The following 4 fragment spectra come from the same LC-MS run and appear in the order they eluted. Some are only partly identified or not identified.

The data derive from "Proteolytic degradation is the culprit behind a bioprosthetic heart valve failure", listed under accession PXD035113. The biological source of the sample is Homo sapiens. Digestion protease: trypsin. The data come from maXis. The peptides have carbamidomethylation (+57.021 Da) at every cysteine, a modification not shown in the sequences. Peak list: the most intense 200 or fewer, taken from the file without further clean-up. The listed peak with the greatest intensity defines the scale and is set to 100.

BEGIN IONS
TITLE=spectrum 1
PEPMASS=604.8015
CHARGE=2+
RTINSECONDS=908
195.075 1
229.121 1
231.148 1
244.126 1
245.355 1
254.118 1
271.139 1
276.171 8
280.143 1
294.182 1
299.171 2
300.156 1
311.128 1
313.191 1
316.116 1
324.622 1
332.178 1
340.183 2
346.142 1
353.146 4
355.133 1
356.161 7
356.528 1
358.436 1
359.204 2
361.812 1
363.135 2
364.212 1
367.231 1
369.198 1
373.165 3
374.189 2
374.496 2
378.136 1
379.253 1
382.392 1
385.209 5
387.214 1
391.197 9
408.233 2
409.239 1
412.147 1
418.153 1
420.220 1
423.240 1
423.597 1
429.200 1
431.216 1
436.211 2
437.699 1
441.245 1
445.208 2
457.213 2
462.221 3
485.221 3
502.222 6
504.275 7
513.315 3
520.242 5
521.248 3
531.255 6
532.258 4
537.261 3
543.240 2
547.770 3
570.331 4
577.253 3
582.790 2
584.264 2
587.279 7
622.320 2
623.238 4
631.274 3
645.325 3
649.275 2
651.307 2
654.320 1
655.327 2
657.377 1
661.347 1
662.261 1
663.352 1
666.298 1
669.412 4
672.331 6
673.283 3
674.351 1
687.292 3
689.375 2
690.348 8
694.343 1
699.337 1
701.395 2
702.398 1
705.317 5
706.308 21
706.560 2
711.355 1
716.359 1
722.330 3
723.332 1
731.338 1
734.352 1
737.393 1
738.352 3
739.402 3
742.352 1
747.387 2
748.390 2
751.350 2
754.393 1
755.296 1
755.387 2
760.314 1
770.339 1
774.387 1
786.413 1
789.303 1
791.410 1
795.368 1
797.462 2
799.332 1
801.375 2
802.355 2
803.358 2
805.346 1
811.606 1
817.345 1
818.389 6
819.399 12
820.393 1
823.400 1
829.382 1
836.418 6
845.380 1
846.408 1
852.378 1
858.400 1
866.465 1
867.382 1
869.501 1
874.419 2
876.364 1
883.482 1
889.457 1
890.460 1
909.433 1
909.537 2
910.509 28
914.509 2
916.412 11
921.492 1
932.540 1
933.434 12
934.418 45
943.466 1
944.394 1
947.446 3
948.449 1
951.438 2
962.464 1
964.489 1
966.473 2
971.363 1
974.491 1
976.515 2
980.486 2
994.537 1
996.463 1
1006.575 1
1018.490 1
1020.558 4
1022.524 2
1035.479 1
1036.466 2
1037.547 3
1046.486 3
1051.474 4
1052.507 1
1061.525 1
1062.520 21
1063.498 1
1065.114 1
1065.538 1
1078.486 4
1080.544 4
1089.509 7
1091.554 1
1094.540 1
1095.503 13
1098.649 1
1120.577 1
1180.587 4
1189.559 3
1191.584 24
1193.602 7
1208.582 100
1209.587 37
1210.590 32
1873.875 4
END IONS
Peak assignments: precursor 1208.58 | precursor 13C 1209.59 | precursor 13C2 1210.59 | y8 933.43 | y8-NH3 916.41 | b3 391.20 | b2 276.17 | b4 504.28 | y9^2 531.26 | b6 672.33 | y7 818.39 | y6 705.32 | y4-NH3 520.24 | y5-NH3 631.27 | y4 537.26 | y4-NH3 13C 521.25 | b7 801.38 | y9 1061.53 | y2 294.18 | b6-H2O 654.32
Hits: {"FKDLGE(-h2o)ENFK": 0.25, "FKDLGEE(-h2o)NFK": 0.05}

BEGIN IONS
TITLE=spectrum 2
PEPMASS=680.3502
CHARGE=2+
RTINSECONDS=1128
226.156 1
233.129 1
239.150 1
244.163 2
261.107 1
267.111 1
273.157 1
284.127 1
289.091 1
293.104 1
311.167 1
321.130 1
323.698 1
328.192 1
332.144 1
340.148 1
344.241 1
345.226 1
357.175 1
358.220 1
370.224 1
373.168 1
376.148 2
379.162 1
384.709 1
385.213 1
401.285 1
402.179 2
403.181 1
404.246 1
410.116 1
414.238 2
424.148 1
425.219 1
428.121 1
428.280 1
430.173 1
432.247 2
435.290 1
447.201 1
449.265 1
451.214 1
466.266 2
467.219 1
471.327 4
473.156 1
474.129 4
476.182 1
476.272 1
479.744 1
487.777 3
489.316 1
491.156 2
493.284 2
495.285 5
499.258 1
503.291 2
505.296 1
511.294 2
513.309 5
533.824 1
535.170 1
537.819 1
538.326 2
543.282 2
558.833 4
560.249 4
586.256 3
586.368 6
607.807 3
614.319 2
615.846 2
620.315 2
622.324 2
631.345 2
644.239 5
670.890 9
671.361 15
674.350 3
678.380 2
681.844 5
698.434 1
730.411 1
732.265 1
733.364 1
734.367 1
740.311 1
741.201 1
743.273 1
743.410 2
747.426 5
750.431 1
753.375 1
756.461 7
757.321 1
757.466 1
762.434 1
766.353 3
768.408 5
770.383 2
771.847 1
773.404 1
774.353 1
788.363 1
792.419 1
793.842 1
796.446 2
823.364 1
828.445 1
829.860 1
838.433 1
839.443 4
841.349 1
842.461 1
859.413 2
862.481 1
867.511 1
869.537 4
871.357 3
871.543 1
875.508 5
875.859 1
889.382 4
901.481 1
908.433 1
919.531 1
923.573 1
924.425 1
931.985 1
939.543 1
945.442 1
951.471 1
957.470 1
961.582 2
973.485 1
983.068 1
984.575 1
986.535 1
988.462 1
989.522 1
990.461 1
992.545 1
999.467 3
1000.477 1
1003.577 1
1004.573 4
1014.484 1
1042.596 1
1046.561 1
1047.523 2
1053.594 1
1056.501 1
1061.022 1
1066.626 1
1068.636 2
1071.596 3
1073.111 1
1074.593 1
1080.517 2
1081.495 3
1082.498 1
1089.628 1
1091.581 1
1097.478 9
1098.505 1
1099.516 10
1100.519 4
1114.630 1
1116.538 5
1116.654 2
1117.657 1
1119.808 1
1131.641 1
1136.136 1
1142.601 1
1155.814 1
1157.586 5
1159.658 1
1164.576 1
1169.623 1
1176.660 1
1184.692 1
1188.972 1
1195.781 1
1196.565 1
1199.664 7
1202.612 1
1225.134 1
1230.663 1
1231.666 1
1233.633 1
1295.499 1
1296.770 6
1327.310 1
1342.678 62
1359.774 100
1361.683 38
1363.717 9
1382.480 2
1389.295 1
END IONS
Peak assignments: b10-NH3 1099.52 | y7 756.46 | b10 1116.54 | b6-NH3 644.24 | b10-NH3 13C 1100.52 | y4 471.33 | b4-NH3 474.13 | b8 889.38 | y8 869.54 | b8-H2O 871.36 | b9-H2O 999.47 | y11-NH3^2 607.81 | y10 1071.60 | b4 491.16 | y2 244.16 | y7 13C 757.47 | b10-H2O 1098.51 | b7-NH3 757.32 | y10-H2O 1053.59 | b2 289.09 | y7-NH3^2 370.22 | y2-H2O 226.16 | b11-NH3 1196.57 | y9 984.58 | b7 774.35 | b9-H2O 13C 1000.48
Hits: {"QCSDLGLDKVPK": 0.45}

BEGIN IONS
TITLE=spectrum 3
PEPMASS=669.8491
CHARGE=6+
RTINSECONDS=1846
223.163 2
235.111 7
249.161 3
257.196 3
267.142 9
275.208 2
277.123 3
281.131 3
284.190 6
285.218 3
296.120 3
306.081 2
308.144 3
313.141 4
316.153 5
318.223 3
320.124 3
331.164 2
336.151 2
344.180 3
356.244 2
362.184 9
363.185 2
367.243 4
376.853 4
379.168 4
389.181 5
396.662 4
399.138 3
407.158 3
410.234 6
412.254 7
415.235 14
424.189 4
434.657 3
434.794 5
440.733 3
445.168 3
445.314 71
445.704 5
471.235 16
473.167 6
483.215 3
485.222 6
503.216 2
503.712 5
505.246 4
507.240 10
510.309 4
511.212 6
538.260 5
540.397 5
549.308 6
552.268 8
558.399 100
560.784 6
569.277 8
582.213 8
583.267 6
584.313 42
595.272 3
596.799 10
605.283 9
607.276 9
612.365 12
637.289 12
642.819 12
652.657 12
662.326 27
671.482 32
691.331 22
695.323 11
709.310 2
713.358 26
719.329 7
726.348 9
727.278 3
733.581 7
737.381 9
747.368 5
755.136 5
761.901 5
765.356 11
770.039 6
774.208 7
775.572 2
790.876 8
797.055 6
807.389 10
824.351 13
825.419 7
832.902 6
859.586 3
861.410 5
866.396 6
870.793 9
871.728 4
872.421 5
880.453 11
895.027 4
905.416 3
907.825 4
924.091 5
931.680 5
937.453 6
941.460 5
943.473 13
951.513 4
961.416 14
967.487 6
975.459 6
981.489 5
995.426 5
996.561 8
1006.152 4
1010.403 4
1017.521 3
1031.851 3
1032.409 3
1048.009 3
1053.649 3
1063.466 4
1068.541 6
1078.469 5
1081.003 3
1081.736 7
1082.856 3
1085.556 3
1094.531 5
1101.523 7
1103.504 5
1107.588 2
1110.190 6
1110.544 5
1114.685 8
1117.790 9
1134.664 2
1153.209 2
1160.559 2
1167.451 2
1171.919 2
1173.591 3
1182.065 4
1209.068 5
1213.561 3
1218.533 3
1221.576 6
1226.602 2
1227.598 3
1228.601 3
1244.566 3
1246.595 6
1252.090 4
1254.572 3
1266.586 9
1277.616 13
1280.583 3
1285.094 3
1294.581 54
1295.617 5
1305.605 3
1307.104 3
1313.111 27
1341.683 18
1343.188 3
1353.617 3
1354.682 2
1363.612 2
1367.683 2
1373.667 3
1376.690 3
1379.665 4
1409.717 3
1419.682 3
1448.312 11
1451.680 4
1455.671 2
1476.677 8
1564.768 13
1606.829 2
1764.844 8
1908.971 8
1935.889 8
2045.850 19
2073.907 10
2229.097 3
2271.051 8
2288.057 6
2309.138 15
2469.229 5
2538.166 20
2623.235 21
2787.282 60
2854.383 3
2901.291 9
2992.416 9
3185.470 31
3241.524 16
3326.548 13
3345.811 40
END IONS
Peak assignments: y5 558.40 | y4 445.31 | b24 2787.28 | b11 1294.58 | b5 584.31 | y6 671.48 | b28 3185.47 | b6 713.36 | b4 471.24 | b27^2 1564.77 | b30-NH3 3326.55 | b12-H2O^2 695.32 | a11 1266.59 | y11 1114.69 | b20-NH3 2271.05 | b2 235.11 | b20 2288.06 | b10^2 583.27 | b8 941.46 | b10^3 389.18 | b15^2 861.41 | y2-H2O 257.20 | y4^2 223.16 | internal TQT 331.16 | y2 275.21
Hits: {"SFVHLEPMSHELPCGHTQTVQAHYILN(deam)GGTLLGLKK": 0.65, "SFVHLEPMSHELPCGHTQTVQAHYILNGGTLLGLKK as its M+1 isotope": 0.20}

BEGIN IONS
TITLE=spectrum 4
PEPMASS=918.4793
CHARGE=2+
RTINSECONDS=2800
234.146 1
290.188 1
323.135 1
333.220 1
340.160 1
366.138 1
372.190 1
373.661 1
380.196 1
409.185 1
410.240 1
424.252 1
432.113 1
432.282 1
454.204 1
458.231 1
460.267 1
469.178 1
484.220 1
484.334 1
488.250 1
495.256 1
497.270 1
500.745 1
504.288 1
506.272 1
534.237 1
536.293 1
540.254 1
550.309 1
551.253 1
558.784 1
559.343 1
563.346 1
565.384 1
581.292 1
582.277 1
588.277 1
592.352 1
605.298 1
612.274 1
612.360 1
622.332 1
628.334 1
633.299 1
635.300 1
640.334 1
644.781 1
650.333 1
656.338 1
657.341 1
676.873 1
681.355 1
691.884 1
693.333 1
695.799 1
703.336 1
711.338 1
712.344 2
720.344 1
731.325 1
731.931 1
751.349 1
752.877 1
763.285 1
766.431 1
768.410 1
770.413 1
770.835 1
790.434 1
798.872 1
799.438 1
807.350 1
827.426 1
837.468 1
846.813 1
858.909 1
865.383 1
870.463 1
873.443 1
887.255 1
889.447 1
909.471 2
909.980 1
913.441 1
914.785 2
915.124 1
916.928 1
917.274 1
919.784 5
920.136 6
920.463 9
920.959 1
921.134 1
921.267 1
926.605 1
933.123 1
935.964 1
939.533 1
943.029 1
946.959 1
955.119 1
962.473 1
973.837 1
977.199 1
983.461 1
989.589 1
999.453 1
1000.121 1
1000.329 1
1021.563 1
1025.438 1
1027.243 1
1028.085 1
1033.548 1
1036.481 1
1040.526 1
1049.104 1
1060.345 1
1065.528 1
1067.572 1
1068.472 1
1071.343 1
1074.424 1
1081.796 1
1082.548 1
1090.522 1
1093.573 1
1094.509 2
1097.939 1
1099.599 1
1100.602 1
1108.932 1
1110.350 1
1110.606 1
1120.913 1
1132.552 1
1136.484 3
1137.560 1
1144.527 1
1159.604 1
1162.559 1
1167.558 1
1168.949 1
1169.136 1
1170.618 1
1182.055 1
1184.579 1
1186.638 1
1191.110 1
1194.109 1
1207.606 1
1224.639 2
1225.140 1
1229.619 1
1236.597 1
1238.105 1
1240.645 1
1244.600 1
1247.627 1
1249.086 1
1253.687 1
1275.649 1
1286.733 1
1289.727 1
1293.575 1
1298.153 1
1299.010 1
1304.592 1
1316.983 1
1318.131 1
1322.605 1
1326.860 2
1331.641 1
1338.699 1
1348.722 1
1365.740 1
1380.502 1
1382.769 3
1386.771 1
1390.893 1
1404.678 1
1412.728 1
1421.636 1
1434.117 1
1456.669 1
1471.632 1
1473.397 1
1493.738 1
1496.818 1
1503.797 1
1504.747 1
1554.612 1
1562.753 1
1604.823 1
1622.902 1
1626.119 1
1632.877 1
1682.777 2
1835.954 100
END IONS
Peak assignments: precursor 1835.95 | y12 1382.77 | precursor-H2O^2 909.47 | y10 1186.64 | y9 1099.60 | b11 1162.56 | y13 1496.82 | b4 340.16 | b7 650.33 | y9 13C 1100.60 | y2 234.15 | y4 432.28 | b13 1404.68 | y7 837.47 | y12-NH3 1365.74 | y9^2 550.31 | b6-NH3 534.24 | b8-NH3 720.34 | y3 333.22 | b6 551.25 | b5 454.20 | b12 1275.65 | precursor-H2O^2 13C 909.98 | y8-NH3^2 460.27 | b4-NH3 323.14 | b7-NH3 633.30 | y12^2 691.88 | a7 622.33 | b11-H2O 1144.53
Hits: {"PGGQNPVSYVYLEVVSK": 0.85}
Intensity explained: 47% | Cleavage: one end was not made by the enzyme | Residues whose order the peaks leave open: P1-Q4, Y9-V10, S16-K17